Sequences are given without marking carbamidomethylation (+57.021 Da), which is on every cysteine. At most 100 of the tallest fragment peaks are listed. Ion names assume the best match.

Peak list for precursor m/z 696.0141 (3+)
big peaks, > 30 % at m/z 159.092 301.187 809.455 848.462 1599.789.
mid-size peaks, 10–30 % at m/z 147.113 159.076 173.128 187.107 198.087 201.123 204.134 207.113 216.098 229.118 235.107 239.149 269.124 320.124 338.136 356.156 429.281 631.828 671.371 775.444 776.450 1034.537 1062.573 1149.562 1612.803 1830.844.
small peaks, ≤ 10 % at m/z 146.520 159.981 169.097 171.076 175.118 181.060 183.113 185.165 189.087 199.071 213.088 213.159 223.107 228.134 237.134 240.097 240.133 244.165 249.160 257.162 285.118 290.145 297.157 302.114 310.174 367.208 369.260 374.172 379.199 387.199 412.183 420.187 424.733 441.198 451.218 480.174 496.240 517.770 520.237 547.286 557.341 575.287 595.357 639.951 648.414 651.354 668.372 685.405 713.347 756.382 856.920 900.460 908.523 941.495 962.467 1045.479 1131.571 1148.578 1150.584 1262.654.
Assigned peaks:
301.19,y3
848.46,y7
1599.79,y13
159.09,imm(W)
1149.56,y9
147.11,y1
201.12,internal-SI
356.16,b4-H2O
216.10,internal-SQ
320.12,internal-SSY-H2O
159.08,b2
429.28,y4
187.11,y2-NH3
173.13,internal-SI-CO
198.09,internal-SQ-H2O
204.13,y2
1034.54,y8
338.14,internal-SSY
229.12,internal-LN(deam)
269.12,b3-H2O
631.83,y10++
685.41,y6
575.29,y9++
1262.65,y10
257.16,internal-QK
517.77,y8++
302.11,internal-N(deam)W
900.46,y15++
557.34,y5
420.19,internal-YQQ
424.73,y7++
856.92,y14++
183.11,internal-SI-H2O
668.37,y6-NH3
374.17,b4
451.22,internal-ISSY
Possible sequences:
  ASQSISSYLN(deam)WYQQKPGK [firm]
Elemental formula: C94H140N24O30
Calculated monoisotopic mass: 2085.0167 Da
Mass error: +1.8 ppm
Explained intensity: 61%
Bonds covered: 14 of 17
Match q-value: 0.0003
Protein match: Immunoglobulin kappa variable 1-39 (IGKV1-39, P01597)
Position in protein: 47-64
Taxon: Homo sapiens
Neutral mass: 2085.020 Da

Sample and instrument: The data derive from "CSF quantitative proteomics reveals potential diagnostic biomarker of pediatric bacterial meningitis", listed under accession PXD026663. The material is from Homo sapiens. The sample: material: cerebrospinal fluid. Proteins were subjected to digestion with trypsin. The experiment used Q Exactive as its mass spectrometer. Peaks come from MaxQuant's processed lists, in which most multiply charged fragments are given as 1+.